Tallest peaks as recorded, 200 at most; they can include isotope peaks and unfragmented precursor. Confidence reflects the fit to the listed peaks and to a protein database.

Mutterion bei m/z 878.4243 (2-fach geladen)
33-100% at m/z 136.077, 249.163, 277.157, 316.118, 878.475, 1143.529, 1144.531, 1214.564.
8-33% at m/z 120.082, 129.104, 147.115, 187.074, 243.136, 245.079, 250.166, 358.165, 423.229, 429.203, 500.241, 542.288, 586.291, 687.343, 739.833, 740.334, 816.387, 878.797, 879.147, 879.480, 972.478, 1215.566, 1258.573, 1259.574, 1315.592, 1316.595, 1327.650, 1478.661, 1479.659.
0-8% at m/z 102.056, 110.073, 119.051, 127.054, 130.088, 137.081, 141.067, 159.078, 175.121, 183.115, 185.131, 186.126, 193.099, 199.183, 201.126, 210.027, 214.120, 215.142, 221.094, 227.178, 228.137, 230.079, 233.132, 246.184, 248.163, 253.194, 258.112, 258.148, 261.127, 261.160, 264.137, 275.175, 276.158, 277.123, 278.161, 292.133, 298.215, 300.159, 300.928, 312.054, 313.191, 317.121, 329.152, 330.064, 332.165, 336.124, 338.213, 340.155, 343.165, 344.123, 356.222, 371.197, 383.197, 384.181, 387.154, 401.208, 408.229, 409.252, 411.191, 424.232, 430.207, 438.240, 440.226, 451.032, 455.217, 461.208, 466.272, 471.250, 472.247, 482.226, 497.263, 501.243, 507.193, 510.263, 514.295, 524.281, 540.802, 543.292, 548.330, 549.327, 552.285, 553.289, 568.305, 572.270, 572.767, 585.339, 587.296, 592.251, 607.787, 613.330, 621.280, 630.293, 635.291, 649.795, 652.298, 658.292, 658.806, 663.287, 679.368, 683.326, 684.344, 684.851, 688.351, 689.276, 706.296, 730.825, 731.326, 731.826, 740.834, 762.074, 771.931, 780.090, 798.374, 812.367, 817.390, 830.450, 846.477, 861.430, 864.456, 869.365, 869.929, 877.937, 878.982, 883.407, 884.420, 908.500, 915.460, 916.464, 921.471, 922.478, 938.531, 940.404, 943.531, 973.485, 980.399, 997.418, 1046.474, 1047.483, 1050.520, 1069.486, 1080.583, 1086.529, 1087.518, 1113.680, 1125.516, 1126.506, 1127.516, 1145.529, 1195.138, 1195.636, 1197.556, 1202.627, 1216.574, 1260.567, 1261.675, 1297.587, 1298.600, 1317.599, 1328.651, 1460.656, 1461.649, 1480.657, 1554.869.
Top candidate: ADELLAPYAEMNYQK (confidence 99%)
Calculated mass: 1754.8185 Da; Mass error: +8.8 ppm
Matched peaks: y9 at 1143.529; imm. Y at 136.077; y9 13C at 1144.531; b3 at 316.118; y10 at 1214.564; b4 at 429.203; b2 at 187.074; int. DEL at 358.165; b5 at 542.288; y1 at 147.115; y10 13C at 1215.566; int. EL at 243.136; y11 at 1327.650; y1-H2O at 129.104; int. DE at 245.079; y5 at 683.326; a5 at 514.295; y7 at 883.407; y4 at 552.285; a4 at 401.208; y6 at 812.367; b6 at 613.330; y9 13C2 at 1145.529; y2-NH3 at 258.148; int. DELL at 471.250; y9-NH3 at 1126.506; b4-H2O at 411.191; int. ELL-H2O at 338.213; y8 at 1046.474; int. LL at 227.178; imm. Y 13C at 137.081; y11 13C at 1328.651; b4 13C at 430.207; int. LL-CO at 199.183; y9²⁺ at 572.270; y1-NH3 at 130.088; int. PYAE at 461.208; int. ELL at 356.222; int. EL-CO at 215.142; y9²⁺ 13C at 572.767; imm. E at 102.056; b3 13C at 317.121; b5-H2O at 524.281; int. LLA at 298.215; y9-H2O at 1125.516; int. PYAEMN at 706.296; int. PYAEM at 592.251; int. LA at 185.131; b5 13C at 543.292; int. YQ-CO at 264.137; a2 at 159.078; y9-NH3 13C at 1127.516; int. DEL-H2O at 340.155; y3 at 438.240; y2 at 275.175; y10²⁺ at 607.787; int. YQ at 292.133; int. PY at 261.127; int. PY-CO at 233.132; int. APY at 332.165; y8 13C at 1047.483; y4 13C at 553.289; y10 13C2 at 1216.574

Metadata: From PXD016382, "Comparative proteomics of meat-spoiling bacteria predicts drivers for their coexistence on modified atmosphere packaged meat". Conditions of this sample: material: bacterial cells; medium: meat simulation medium; time: exponential growth phase. The protein sample was treated with trypsin for digestion. Fragmentation was carried out by HCD, with Q Exactive HF-X as the instrument.